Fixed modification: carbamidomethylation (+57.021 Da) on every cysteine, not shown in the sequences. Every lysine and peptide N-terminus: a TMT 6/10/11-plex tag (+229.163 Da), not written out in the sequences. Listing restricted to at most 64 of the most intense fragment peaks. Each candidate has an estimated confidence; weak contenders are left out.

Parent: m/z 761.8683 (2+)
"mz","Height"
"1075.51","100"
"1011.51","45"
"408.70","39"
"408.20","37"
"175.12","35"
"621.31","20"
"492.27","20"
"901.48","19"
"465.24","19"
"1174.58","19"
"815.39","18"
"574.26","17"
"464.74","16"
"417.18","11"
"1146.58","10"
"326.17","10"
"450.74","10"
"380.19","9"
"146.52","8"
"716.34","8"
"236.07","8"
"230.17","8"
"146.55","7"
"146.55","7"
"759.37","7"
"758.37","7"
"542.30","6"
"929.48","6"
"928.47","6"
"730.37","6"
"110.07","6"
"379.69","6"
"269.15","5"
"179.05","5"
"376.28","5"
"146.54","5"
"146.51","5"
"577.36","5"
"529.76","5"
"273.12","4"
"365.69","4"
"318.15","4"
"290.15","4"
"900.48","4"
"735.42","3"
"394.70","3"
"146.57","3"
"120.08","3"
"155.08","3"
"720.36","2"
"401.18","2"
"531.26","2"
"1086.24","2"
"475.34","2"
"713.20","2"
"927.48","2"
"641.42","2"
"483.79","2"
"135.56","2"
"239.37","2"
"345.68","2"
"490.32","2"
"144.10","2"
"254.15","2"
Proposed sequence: FDEHGIM[+15.9949]VLGC
Probability correct: 99%
Modifications: oxidation on M7; Elemental formula: C63[13C]4H104N15[15N]O20S2; Calculated mass: 1521.7159 Da; Mass error: +4.0 ppm; Explained intensity: 57%; Source protein: Carbamoyl-phosphate synthase [ammonia], mitochondrial (Cps1, Q8C196); Protein positions: 971-981; Measured neutral mass: 1521.722 Da; Stretches of unproven order: F1-D2
Assigned peaks: 179.05 = y1 +C, 236.07 = y2 +G, 492.27 = b2 +FD, 621.31 = b3 +E, 758.37 = b4 +H, 815.39 = b5 +G, 408.20 = b5^2+, 928.47 = b6 +I, 464.74 = b6^2+, 1075.51 = b7 +M[+15.9949], 1174.58 = b8 +V, 531.26 = y5-64, 1011.51 = b7-64, 730.37 = a4, 900.48 = a6, 1146.58 = a8, 318.15 = int(GIM[+15.9949]), 110.07 = imm H, 120.08 = imm F, 230.17 = cleaved tag, 465.24 = b6^2+ isotope, 929.48 = b6 isotope

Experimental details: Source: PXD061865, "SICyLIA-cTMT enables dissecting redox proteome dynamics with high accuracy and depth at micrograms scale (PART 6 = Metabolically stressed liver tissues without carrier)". Species sampled: Mus musculus. This study develops SICyLIA-TMT, which labels reduced and reversibly oxidized cysteines with light and heavy iodoacetamide and multiplexes samples with TMT, to quantify cysteine oxidation and protein levels together. This part measures liver tissue from leptin-deficient obese ob/ob mice and lean wild-type mice without a carrier channel, with all samples mixed in one TMT set. Sample conditions: strain: C57BL/6J background; material: liver; tmt channels: wild type and ob/ob mouse livers. Proteins were digested with trypsin. These spectra were measured on Orbitrap Fusion Lumos. Note that fragments of known charge are reported as if singly charged.